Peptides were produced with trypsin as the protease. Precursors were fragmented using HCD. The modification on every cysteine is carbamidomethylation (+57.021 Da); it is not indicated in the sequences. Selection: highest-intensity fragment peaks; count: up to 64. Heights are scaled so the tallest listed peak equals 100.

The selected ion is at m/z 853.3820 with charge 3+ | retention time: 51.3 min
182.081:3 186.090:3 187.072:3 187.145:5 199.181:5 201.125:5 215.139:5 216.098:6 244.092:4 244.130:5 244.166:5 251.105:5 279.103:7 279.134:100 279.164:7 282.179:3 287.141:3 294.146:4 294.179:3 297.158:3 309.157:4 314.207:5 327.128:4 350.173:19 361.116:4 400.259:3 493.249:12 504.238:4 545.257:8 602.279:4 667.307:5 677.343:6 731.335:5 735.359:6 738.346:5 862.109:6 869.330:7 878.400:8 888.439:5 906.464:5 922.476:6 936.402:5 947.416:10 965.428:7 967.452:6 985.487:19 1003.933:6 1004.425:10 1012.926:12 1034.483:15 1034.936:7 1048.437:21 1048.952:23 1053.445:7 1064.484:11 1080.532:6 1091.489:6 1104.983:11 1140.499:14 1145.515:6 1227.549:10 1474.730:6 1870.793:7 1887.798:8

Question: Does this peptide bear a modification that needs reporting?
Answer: No reportable modification.

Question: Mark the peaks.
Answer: y1 = 182.081, internal-DA = 187.072, y2 = 279.134, internal-IAP = 282.179, y3 = 350.173, b5 = 545.257, b6 = 602.279, b7 = 731.335, b8 = 878.400, b9-H2O = 947.416, b9 = 965.428, b18-H2O++ = 1003.933, b18-NH3++ = 1004.425, b18++ = 1012.926, b19++ = 1048.437, b10 = 1064.484, b20++ = 1104.983, b21++ = 1140.499, y10 = 1145.515, b11 = 1227.549, b17 = 1887.798

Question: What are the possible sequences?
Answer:
- KTDAEGEFSVYGEEDETHAIAPY (99%)

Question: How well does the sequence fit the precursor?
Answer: Computed m/z 853.3784, giving +4.3 ppm error.

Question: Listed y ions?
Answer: y1, y2, y3 and y10.

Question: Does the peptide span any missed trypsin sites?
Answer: Yes, 1: after K1.